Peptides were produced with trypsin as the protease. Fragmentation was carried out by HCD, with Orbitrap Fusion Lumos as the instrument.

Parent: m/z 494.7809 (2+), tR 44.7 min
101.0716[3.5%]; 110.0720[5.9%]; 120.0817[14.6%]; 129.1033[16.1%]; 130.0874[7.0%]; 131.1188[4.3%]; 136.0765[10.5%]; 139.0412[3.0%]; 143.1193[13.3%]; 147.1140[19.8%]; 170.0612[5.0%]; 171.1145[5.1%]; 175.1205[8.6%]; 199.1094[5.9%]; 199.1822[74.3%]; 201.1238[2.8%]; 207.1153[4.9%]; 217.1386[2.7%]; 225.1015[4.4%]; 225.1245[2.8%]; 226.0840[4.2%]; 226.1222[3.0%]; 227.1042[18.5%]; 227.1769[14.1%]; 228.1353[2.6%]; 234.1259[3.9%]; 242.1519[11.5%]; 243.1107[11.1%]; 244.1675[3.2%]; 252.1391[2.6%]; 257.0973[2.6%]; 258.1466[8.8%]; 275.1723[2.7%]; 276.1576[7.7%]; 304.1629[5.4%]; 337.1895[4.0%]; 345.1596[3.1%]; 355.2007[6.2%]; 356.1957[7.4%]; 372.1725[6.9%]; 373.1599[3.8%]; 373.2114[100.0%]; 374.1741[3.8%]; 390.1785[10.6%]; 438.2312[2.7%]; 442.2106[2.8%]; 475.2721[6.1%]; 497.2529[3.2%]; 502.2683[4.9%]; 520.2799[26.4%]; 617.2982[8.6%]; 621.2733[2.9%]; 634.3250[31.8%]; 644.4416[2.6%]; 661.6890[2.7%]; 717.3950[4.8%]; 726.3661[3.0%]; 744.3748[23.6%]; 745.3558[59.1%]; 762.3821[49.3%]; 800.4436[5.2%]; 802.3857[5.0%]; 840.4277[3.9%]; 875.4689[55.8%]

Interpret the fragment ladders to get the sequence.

The precursor at m/z 494.7809 with charge 2+ has a neutral mass of 987.547 Da.

y-ion ladder, read starting at the C-terminus, from H2O plus a proton (19.018):
y1 147.1140: +128.0962 = K
y2 276.1576: +129.0436 = E
y3 373.2114: +97.0538 = P
y4 520.2799: +147.0685 = F
y5 634.3250: +114.0451 = N
y6 762.3821: +128.0571 = Q
y7 875.4689: +113.0868 = L/I
The last y ion falls 113.09 short of MH+, which corresponds to L/I

Record: peptide ILQNFPEK, matched; mass 987.539 Da, calculated. Telling L from I takes more than these masses.

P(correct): 0.99
Matched peaks: y1 147.1140 | y2 276.1576 | y3 373.2114 | y4 520.2799 | y5 634.3250 | y6 762.3821 | y7 875.4689 | b2 227.1769 | y1-H2O 129.1033 | y1-NH3 130.0874 | y2-H2O 258.1466 | y3-H2O 355.2007 | y4-H2O 502.2683 | y5-NH3 617.2982 | y6-H2O 744.3748 | y6-NH3 745.3558 | a2 199.1822 | internal PE-CO 199.1094 | internal PE 227.1042 | internal LQ 242.1519 | internal QN 243.1107 | internal LQN 356.1957 | internal FPE 374.1741 | internal QNF 390.1785 | imm. Q 101.0716 | imm. F 120.0817